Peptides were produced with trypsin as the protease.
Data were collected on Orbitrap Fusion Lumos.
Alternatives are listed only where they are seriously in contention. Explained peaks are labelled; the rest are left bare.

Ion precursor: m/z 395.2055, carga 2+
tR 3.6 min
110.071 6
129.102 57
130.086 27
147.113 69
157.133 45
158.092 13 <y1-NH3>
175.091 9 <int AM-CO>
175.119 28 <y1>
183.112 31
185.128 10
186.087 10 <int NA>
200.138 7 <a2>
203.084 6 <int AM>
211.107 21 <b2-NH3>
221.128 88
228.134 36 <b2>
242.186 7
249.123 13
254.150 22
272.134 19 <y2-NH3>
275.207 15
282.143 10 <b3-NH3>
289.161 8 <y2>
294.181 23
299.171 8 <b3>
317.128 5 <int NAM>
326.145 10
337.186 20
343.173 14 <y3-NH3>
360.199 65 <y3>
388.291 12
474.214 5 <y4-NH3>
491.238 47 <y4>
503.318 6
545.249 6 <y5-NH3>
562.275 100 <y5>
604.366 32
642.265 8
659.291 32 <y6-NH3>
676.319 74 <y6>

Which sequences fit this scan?
LNAMANR
Conf.: 0.99

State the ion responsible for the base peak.
m/z 562.275, ion y5, the last 5 residues (AMANR), charge 1+.

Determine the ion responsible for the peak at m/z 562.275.
What appears at m/z 562.275 is y5, namely the last 5 residues (AMANR), charge 1+.